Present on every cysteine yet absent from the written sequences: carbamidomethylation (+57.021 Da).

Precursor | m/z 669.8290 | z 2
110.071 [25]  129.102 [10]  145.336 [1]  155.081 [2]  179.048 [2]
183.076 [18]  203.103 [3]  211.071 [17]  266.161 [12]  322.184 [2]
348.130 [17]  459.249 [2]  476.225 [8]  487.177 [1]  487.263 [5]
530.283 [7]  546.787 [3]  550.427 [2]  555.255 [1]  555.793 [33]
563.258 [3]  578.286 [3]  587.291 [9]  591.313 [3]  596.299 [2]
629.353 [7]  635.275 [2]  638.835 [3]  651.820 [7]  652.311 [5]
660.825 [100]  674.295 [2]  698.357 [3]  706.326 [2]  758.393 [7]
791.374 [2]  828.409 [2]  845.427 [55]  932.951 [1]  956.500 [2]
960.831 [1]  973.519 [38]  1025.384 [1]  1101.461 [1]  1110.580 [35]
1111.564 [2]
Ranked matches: {"(+42.01)-DAHKSEVAHRF": "99%"}
Monoisotopic mass: 1337.6476 Da; Explained intensity: 84%; Backbone bonds with an ion: 10 of 10; Organism: Homo sapiens; Neutral mass: 1337.643 Da; Residues whose order the peaks leave open: none
Annotation: imm. H 110.071, b2-H2O 211.071, internal-HK 266.161, y2 322.184, b3-H2O 348.130, y3 459.249, b4-H2O 476.225, y8++ 487.263, y4 530.283, y9-H2O++ 546.787, y9++ 555.793, b5-H2O 563.258, b10-H2O++ 578.286, b10++ 587.291, y10++ 591.313, y5 629.353, p-H2O++ 660.825, y6 758.393, b7-H2O 791.374, y7 845.427, y8-NH3 956.500, y8 973.519, y9 1110.580

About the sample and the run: The sample analysed here came from Homo sapiens. MS/MS fragmentation: HCD.